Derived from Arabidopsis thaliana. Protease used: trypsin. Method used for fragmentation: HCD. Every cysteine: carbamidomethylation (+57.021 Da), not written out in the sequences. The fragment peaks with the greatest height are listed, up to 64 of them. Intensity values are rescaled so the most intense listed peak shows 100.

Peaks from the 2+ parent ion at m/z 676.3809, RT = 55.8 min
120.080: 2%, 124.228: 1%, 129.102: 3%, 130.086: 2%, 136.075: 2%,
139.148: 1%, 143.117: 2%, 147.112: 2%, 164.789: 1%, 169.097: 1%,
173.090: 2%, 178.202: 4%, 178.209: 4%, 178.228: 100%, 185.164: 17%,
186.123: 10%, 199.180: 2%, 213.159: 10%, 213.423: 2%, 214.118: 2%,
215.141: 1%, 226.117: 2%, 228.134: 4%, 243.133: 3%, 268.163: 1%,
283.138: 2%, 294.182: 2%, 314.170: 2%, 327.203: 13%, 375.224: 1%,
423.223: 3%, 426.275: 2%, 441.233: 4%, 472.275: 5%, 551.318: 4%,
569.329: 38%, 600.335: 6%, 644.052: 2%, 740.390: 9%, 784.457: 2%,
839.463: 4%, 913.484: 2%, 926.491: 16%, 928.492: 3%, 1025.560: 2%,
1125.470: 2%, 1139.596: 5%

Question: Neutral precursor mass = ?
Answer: First m/z − 1.00728, then × 2: 1350.747 Da.

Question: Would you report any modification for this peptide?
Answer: Negative.

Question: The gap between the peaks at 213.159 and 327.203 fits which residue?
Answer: A residue mass of 114.043, that of asparagine (N), matches the observed gap of 114.044.

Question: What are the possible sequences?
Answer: VINVSVGNPPVEK, 0.99

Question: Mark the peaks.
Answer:
m/z 147.11: y1 +K
m/z 375.22: y3 +VE
m/z 472.28: y4 +P
m/z 569.33: y5 +P
m/z 740.39: y7 +GN
m/z 839.46: y8 +V
m/z 926.49: y9 +S
m/z 1025.56: y10 +V
m/z 1139.60: y11 +N
m/z 213.16: b2 +VI
m/z 327.20: b3 +N
m/z 426.28: b4 +V
m/z 129.10: y1-H2O
m/z 130.09: y1-NH3
m/z 551.32: y5-H2O
m/z 185.16: a2
m/z 186.12: NV-CO internal
m/z 214.12: NV internal
m/z 228.13: IN internal
m/z 294.18: PPV internal
m/z 423.22: PPVE internal

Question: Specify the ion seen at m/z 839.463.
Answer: For m/z 839.463, the assignment is y8: the last 8 residues (VGNPPVEK), charge 1+.

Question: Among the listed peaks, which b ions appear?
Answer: b2, b3 and b4.

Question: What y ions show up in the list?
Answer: y1, y3, y4, y5, y7, y8, y9, y10 and y11.